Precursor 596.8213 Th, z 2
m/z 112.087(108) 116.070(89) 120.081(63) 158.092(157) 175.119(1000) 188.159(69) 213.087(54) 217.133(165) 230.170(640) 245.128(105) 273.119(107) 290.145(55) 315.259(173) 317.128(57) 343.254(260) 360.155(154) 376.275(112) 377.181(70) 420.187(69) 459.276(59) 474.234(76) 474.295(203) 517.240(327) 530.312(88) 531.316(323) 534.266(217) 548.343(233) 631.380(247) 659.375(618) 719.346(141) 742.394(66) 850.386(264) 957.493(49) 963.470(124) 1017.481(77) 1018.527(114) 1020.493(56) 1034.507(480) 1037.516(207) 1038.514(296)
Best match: [TMT6plex]-LMGQPFDR
Confidence: confident, 99%
Molecular formula: C50[13C]4H86N13[15N]O14S | Cleavages seen: 6 of 7 | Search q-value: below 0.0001 | Organism: Drosophila melanogaster | Precursor neutral mass: 1191.628 Da | Residues whose order the peaks leave open: P5-F6
Peaks accounted for: 175.119 (y1); 290.145 (y2); 534.266 (y4); 719.346 (y6); 850.386 (y7); 343.254 (b1); 474.295 (b2); 531.316 (b3); 659.375 (b4); 1018.527 (b7); 158.092 (y1-NH3); 273.119 (y2-NH3); 420.187 (y3-NH3); 517.240 (y4-NH3); 315.259 (a1); 631.380 (a4); 217.133 (internal-PF-CO); 245.128 (internal-PF); 317.128 (internal-MGQ); 360.155 (internal-PFD); 112.087 (immonium R-NH3); 120.081 (immonium F); 230.170 (cleaved tag)

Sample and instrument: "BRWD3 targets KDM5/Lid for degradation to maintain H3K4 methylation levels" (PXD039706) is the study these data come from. The sample derives from Drosophila melanogaster. The sample: material: embryos; time: 18-24 h after egg laying; extract: anti-HA immunoprecipitation; mixed conditions: BRWD3-HA IP and Oregon-R control IP, 3 replicates each. For digestion, trypsin was used. Data were collected with HCD fragmentation on Orbitrap Fusion.